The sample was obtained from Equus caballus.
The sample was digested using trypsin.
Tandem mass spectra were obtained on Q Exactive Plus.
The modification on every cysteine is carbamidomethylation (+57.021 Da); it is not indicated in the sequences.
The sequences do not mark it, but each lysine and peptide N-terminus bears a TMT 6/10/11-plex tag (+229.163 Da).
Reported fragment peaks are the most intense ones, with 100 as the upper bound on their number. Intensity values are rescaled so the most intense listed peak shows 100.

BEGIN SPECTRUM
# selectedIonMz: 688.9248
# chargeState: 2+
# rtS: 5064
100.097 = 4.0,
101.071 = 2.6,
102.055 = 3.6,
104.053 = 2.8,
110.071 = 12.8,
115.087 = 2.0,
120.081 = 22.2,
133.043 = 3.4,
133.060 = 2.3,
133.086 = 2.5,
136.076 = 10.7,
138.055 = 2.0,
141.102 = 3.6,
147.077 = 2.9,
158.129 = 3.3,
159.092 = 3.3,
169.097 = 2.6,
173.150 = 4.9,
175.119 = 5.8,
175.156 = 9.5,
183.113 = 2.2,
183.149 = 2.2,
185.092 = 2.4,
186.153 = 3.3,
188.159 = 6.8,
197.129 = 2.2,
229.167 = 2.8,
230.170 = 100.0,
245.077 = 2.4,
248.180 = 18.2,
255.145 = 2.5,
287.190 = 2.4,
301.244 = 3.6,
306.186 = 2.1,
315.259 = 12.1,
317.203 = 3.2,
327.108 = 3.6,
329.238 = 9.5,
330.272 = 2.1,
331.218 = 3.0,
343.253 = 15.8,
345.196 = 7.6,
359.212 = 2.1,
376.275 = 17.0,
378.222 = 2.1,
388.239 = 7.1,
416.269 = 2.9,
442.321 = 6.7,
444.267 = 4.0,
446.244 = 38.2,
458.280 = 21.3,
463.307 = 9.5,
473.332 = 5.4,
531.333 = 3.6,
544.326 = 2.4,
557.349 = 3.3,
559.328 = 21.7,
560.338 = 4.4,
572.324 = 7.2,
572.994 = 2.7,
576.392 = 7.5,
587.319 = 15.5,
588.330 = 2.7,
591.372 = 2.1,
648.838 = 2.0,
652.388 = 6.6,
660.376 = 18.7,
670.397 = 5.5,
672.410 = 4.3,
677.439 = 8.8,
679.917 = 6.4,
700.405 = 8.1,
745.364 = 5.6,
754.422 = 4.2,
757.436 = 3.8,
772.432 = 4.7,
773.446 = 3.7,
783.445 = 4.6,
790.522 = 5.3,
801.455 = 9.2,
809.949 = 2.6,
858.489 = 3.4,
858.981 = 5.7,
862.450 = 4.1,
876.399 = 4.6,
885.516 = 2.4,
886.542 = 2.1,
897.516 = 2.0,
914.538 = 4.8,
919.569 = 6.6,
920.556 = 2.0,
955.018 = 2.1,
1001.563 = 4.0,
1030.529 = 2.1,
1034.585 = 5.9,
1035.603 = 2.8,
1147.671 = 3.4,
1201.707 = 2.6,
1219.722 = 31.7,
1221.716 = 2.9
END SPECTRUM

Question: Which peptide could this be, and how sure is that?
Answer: LDELTLSK, almost certain

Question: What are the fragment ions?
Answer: immonium E 102.055; cleaved tag 230.170; a1 315.259; b1 343.253; y1 376.275; b2 458.280; y2 463.307; a3 559.328; y3 576.392; b3 587.319; a4 672.410; y4 677.439; prec-H2O++ 679.917; b4 700.405; b5-H2O 783.445; y5 790.522; b5 801.455; a6 886.542; b6 914.538; y6 919.569; b7 1001.563; y7 1034.585

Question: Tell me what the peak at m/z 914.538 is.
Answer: m/z 914.538 is assigned as b6, that is, the first 6 residues (LDELTL), charge 1+.

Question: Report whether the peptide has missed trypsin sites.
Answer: No site was missed.